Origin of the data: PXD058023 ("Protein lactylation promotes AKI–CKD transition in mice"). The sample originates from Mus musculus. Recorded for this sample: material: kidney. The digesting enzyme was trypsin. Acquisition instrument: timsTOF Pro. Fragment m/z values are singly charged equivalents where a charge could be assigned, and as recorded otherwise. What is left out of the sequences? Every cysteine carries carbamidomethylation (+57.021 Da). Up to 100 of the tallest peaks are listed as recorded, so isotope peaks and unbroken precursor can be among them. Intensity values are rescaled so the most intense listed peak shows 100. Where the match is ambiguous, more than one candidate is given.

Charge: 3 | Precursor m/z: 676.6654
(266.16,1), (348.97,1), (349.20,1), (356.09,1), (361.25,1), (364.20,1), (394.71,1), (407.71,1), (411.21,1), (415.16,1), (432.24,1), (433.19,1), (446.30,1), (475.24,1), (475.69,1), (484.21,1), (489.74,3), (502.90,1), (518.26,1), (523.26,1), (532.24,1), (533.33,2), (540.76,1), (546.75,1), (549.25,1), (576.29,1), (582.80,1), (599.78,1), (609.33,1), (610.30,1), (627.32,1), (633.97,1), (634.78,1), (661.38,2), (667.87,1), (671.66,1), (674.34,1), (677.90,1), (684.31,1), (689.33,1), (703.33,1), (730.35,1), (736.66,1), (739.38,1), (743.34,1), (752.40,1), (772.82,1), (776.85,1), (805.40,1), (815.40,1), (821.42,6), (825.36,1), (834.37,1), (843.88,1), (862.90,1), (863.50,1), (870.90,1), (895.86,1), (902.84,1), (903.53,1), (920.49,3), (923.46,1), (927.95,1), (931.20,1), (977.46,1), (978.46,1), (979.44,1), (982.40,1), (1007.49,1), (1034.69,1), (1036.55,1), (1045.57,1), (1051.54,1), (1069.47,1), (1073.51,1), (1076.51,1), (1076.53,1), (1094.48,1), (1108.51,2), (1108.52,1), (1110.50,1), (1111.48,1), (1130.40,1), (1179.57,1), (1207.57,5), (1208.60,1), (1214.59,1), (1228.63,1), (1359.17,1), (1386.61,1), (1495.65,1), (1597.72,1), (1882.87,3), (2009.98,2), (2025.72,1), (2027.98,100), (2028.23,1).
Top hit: HKQCFLYMVCQTAK[hydroxyisobutyryl]K (low, 40%)
Precursor neutral mass: 2026.974 Da
Assignments: b2 at 266.16; y2 at 361.25; b6 2+ at 407.71; y6 2+ at 411.21; y4 at 533.33; y5 at 661.38; b10 2+ at 684.31; y6 at 821.42; b13-H2O 2+ at 825.36; b13 2+ at 834.37; y7 at 920.49; b7 at 977.46; b7 isotope at 978.46; y8 at 1051.54; b8 at 1108.51; a9 at 1179.57; b9 at 1207.57; y9 at 1214.59; b11 at 1495.65; precursor at 2027.98